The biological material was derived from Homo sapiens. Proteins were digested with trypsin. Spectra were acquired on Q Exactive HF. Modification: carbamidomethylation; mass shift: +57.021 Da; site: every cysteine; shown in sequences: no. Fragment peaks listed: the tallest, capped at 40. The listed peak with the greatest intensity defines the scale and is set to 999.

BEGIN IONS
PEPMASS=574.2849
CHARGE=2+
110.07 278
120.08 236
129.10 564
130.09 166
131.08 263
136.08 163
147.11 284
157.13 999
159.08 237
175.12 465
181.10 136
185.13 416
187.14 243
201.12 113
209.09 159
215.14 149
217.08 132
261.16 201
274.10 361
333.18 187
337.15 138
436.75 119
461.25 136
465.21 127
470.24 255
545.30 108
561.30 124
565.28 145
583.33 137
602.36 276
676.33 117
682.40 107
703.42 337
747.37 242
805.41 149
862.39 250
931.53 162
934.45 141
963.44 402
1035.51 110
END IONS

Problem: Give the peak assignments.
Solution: y1 = 147.11; y2 = 261.16; y5 = 561.30; y6 = 676.33; y7 = 747.37; y8 = 862.39; y9 = 963.44; b2 = 185.13; y1-H2O = 129.10; y1-NH3 = 130.09; a2 = 157.13; p-H2O^2 = 565.28

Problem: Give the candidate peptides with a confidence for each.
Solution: ALTDADNSVNK
Assignment confidence: 0.99
Other possibilities: none close

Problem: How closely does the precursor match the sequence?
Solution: That is an error of +3.1 ppm, since the calculated m/z is 574.2831.

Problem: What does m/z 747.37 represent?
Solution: That's y7 at m/z 747.37, in other words the last 7 residues (ADNSVNK), charge 1+.

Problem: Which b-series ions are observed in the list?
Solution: b2.

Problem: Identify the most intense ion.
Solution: The annotation at m/z 157.13 is a2, which stands for the first 2 residues (AL), charge 1+, minus CO.